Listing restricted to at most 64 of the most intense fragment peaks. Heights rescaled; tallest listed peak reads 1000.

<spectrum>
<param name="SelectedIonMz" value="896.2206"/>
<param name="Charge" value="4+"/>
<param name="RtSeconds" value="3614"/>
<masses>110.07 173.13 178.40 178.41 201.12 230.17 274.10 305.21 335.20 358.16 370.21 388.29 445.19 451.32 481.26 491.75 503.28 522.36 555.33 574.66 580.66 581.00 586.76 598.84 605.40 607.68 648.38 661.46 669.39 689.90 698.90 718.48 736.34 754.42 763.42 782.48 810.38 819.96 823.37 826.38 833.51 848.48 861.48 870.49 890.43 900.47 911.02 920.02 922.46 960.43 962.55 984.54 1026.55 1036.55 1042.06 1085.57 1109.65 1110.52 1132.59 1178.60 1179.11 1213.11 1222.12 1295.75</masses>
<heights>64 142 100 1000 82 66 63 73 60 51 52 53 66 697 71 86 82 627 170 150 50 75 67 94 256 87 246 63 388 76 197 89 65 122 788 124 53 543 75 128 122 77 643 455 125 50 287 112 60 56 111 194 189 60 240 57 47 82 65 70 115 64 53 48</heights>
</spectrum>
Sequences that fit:
1) [+304.2071]-K[+304.2071]QEDSVTELTVEDSGESLEDLM[+15.9949]AK[+304.2071] (prob. 99%)
PTMs: a TMTpro tag on the N-terminus, a TMTpro tag on K1, oxidation on M22 and a TMTpro tag on K24; Monoisotopic mass: 3580.8487 Da; Precursor mass error: +1.3 ppm; Cleavages seen: 18 of 23; Protein match: Ubiquitin-like modifier-activating enzyme 5 (UBA5, Q9GZZ9); Position in protein: 377-400; Organism: Homo sapiens
Ions assigned:
y(1): 451.32
y(2): 522.36
y(3): 669.39
y(3)^2: 335.20
y(4): 782.48
y(6): 1026.55
b(4): 1109.65
b(4)^2: 555.33
b(5)^2: 598.84
b(6): 1295.75
b(6)^2: 648.38
b(7)^2: 698.90
b(8)^2: 763.42
b(9)^2: 819.96
b(10)^2: 870.49
b(11)^2: 920.02
b(12)^2: 984.54
b(13)^2: 1042.06
b(14)^2: 1085.57
b(16)^2: 1178.60
b(17)^2: 1222.12
y(3)-64: 605.40
y(4)-64: 718.48
y(5)-64: 833.51
y(6)-64: 962.55
b(7)-18^2: 689.90
b(8)-18^2: 754.42
b(10)-18^2: 861.48
b(11)-18^2: 911.02
b(17)-18^2: 1213.11
VT-28 internal: 173.13
VT internal: 201.12
SGE internal: 274.10
LED internal: 358.16
TVED internal: 445.19
intact tag: 305.21
b(16)^2 iso1: 1179.11

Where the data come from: Material from Homo sapiens was analysed. Enzyme used for proteolysis: trypsin. These are HCD spectra acquired on Orbitrap Fusion Lumos.